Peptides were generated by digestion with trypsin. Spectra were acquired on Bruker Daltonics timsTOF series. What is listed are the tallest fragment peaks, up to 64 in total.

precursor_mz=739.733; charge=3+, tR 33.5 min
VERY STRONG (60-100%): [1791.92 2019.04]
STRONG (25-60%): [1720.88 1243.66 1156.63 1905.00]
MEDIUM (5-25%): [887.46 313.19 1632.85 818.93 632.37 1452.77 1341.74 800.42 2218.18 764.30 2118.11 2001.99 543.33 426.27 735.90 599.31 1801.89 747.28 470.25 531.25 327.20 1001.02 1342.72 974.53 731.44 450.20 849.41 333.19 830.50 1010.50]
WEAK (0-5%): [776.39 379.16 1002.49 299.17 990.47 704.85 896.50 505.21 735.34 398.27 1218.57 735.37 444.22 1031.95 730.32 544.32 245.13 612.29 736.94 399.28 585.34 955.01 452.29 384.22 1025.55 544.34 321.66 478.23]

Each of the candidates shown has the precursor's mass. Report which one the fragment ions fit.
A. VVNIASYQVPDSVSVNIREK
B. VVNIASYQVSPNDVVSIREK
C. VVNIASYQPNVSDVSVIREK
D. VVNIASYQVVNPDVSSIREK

B (VVNIASYQVSPNDVVSIREK). How many b and y ions match? 11 for A, 15 for B, 11 for C and 12 for D.

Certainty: very strong
Peak assignments: internal NIA 299.17, b3 313.19, internal VNI 327.20, internal SYQ 379.16, b4 426.27, internal ASYQ 450.20, internal SYQV 478.23, internal PNDVVS 612.29, y5 632.37, y6 731.44, y13 2+ 735.90, y7 830.50, y16-H2O 2+ 887.46, b9 974.53, y18-H2O 2+ 1001.02, y10 1156.63, y11 1243.66, y12 1342.72, y13-H2O 1452.77, y15 1720.88, y16 1791.92, y17 1905.00, y18 2019.04, y19 2118.11
Probable second peptide in the scan: FDGNAC[Carbamidomethyl]VLLNNNSEQPIGTR [z=3] - y3 333.19, y5 543.33, b7 764.30, y7 800.42, b9 990.47